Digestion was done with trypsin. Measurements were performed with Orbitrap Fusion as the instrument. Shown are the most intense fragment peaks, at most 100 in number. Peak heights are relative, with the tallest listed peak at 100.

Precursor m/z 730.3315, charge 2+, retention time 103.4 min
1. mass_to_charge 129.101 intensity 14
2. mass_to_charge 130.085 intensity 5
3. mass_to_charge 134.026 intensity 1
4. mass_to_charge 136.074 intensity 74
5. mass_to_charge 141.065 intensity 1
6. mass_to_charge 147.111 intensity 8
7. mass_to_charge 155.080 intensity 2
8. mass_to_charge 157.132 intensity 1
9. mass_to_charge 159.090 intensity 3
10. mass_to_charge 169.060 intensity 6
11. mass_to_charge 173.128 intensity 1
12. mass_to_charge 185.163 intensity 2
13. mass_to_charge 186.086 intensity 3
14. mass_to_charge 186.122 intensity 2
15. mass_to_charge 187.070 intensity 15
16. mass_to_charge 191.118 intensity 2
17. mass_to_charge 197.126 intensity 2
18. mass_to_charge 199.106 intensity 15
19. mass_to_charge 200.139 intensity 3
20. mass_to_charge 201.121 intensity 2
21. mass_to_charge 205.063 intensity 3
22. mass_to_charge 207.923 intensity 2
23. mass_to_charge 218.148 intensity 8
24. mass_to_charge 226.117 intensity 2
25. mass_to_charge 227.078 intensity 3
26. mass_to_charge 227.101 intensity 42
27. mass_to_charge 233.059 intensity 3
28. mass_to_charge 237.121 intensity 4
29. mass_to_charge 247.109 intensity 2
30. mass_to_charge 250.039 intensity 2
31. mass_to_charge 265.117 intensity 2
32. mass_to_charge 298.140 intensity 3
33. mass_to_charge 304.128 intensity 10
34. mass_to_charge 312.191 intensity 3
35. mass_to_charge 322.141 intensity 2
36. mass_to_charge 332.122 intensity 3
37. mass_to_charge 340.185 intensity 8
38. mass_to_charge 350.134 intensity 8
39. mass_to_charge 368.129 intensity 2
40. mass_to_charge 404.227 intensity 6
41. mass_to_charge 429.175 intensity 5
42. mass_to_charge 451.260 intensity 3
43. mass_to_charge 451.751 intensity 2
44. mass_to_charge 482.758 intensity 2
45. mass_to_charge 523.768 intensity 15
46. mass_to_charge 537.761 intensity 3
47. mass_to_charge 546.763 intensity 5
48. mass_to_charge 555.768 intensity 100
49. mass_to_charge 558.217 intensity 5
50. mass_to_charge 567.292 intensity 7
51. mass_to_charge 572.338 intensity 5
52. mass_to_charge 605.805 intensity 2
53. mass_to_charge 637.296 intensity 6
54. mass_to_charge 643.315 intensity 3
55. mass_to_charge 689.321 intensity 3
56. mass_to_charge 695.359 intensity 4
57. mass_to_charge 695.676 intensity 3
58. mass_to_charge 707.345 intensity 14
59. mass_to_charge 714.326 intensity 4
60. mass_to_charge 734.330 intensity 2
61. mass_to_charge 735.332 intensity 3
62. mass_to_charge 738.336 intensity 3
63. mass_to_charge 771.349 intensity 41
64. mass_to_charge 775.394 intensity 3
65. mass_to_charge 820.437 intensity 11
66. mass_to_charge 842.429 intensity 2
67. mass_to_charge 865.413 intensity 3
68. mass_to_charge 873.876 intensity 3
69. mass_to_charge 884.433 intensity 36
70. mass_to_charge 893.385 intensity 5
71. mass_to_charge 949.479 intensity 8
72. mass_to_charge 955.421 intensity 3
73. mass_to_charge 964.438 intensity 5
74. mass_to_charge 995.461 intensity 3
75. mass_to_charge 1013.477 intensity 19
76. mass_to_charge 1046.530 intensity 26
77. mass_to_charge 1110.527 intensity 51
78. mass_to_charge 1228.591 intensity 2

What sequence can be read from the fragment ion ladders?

Precursor m/z = 730.3315, charge = 2+, neutral mass = 1458.648 Da.

Here is the y series, read from the C-terminus and starting from water plus a proton (19.018):
y1 147.111: +128.093 = K
y2 218.148: +71.037 = A
y3 404.227: +186.079 = W
y4 567.292: +163.065 = Y
y5 714.326: +147.034 = M(+15.99)
y6 771.349: +57.023 = G
y7 884.433: +113.084 = L/I
y8 1013.477: +129.044 = E
y9 1110.527: +97.050 = P
From the last y ion to the whole peptide (MH+): 349.13 = a mass that would fit W + Y

Here is the b series, read from the N-terminus and starting from a proton (1.007):
b? 187.070: +186.063 = a mass that would fit W, or A + D, or E + G
b? 350.134: +163.064 = Y
b? 689.321: +339.187 = an unassigned stretch

So far the sequence reads [186.063]YPELGM(+15.99)YWAK, with masses in place of the unread parts. Each L may be isoleucine.

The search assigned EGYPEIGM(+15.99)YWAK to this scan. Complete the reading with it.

186.063 Da is EG, whose residues add up to 186.064.
Total: 1458.649 Da calculated, 1458.648 Da from the precursor.

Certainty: secure, 99%
Explained peaks: 147.111: y1, 218.148: y2, 404.227: y3, 567.292: y4, 714.326: y5, 771.349: y6, 884.433: y7, 1013.477: y8, 1110.527: y9, 555.768: y9++, 637.296: y10++, 187.070: b2, 350.134: b3, 689.321: b6, 129.101: y1-H2O, 130.085: y1-NH3, 200.139: y2-H2O, 201.121: y2-NH3, 707.345: y6-CH4SO, 820.437: y7-CH4SO, 949.479: y8-CH4SO, 995.461: y8-H2O, 1046.530: y9-CH4SO, 523.768: y9-CH4SO++, 546.763: y9-H2O++, 169.060: b2-H2O, 332.122: b3-H2O, 429.175: b4-H2O, 558.217: b5-H2O, 322.141: a3, 199.106: internal-PE-CO, 205.063: internal-GM(+15.99), 227.101: internal-PE, 340.185: internal-PEI, 368.129: internal-GM(+15.99)Y, 136.074: immonium Y, 159.090: immonium W